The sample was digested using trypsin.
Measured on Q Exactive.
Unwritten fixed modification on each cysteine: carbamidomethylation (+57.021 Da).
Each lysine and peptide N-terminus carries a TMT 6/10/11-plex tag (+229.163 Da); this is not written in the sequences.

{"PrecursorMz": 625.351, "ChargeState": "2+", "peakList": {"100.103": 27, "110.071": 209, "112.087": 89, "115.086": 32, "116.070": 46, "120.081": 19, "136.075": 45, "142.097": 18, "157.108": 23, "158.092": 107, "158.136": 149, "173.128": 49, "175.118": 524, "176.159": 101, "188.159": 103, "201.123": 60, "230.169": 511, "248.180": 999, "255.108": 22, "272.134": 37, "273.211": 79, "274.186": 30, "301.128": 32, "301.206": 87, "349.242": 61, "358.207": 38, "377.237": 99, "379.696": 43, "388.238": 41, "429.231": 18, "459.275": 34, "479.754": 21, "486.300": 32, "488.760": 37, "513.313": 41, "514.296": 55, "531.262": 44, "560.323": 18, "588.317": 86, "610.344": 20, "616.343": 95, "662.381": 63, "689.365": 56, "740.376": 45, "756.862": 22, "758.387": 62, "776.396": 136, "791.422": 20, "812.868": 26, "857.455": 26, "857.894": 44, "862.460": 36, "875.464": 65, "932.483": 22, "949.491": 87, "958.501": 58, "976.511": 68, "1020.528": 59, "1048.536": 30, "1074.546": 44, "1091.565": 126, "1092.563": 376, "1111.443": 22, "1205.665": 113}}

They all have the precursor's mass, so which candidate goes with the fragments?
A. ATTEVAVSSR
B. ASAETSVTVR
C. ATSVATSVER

Chosen: B (ASAETSVTVR). Matched b and y ions stand at 3 for A, 14 for B and 3 for C.

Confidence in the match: 99%
Assignments:
- 175.118: y1
- 274.186: y2
- 662.381: y6
- 791.422: y7
- 862.460: y8
- 949.491: y9
- 301.206: b1
- 388.238: b2
- 459.275: b3
- 588.317: b4
- 689.365: b5
- 776.396: b6
- 875.464: b7
- 976.511: b8
- 157.108: y1-H2O
- 158.092: y1-NH3
- 358.207: y3-NH3
- 758.387: b6-H2O
- 857.455: b7-H2O
- 958.501: b8-H2O
- 273.211: a1
- 560.323: a4
- 616.343: precursor-H2O(2+)
- 112.087: Imm-R-NH3
- 230.169: intact tag